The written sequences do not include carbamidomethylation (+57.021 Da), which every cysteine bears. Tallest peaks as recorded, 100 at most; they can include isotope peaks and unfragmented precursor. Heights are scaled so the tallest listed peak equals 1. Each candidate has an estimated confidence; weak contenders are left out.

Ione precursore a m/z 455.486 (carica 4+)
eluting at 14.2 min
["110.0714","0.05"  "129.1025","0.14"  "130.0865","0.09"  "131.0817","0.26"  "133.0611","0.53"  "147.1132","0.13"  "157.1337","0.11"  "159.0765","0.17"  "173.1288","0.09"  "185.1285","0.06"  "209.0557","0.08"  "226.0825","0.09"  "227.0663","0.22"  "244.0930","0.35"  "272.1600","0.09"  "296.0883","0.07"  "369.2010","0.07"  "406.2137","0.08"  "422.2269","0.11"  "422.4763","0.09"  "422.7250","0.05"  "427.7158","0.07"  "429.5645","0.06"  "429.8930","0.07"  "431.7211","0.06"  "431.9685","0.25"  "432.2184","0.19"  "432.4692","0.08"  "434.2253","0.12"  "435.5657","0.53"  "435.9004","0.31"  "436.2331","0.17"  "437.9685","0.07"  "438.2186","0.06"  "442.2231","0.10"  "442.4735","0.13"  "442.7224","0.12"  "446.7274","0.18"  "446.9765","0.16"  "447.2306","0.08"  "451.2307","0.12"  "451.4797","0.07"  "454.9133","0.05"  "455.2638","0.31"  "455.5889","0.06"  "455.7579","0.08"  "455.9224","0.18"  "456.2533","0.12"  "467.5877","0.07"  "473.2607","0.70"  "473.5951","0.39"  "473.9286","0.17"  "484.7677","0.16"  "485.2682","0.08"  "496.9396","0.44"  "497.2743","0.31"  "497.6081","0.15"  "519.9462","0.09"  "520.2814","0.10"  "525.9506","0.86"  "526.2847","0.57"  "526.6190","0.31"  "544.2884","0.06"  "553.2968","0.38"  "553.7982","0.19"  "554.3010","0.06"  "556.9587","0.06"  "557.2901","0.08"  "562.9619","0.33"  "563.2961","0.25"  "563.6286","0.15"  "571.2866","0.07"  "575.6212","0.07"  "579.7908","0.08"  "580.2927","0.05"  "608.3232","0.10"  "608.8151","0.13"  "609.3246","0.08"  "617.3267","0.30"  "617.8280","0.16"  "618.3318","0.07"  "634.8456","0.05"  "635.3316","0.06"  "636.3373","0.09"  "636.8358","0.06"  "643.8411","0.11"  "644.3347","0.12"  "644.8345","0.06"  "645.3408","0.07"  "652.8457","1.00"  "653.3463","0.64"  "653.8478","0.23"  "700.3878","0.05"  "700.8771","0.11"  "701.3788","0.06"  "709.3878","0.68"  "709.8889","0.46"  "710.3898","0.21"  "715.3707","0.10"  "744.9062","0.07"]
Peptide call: DQSALAQHQRIHTGEK
Estimated confidence: very high
Modifications: none; Theoretical neutral mass: 1817.9133 Da; Matched intensity: 71%; Bonds covered: 10 of 15; Measured neutral mass: 1817.915 Da; Residues the ladder does not order: D1-Q2, Q9-I11, T13-E15
Peak annotations: 110.0714 immonium H | 129.1025 y1-H2O | 130.0865 y1-NH3 | 131.0817 internal-SA-CO | 147.1132 y1 | 157.1337 internal-AL-CO | 159.0765 internal-SA | 185.1285 internal-AL | 226.0825 b2-H2O | 227.0663 b2-NH3 | 244.0930 b2 | 272.1600 internal-SAL | 369.2010 y9+++ | 422.2269 internal-HQR | 434.2253 y4 | 435.5657 y11+++ | 435.9004 y11+++ isotope | 436.2331 y11+++ 2nd isotope | 451.2307 parent-NH3++++ | 451.4797 parent-NH3++++ isotope | 473.2607 y12+++ | 473.5951 y12+++ isotope | 473.9286 y12+++ 2nd isotope | 484.7677 y8++ | 485.2682 y8++ isotope | 496.9396 y13+++ | 497.2743 y13+++ isotope | 497.6081 y13+++ 2nd isotope | 525.9506 y14+++ | 526.2847 y14+++ isotope | 526.6190 y14+++ 2nd isotope | 544.2884 y9-H2O++ | 553.2968 y9++ | 553.7982 y9++ isotope | 554.3010 y9++ 2nd isotope | 571.2866 y5 | 608.3232 y10-H2O++ | 608.8151 y10-NH3++ | 617.3267 y10++ | 617.8280 y10++ isotope | 618.3318 y10++ 2nd isotope | 643.8411 y11-H2O++ | 644.3347 y11-NH3++ | 644.8345 y11-NH3++ isotope | 645.3408 y11-NH3++ 2nd isotope | 652.8457 y11++ | 653.3463 y11++ isotope | 653.8478 y11++ 2nd isotope | 700.3878 y12-H2O++ | 700.8771 y12-NH3++ | 701.3788 y12-NH3++ isotope | 709.3878 y12++ | 709.8889 y12++ isotope | 710.3898 y12++ 2nd isotope | 744.9062 y13++

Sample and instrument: Experimental condition: run type: standard. Spectra were acquired by HCD fragmentation. Origin: chemical peptide synthesis.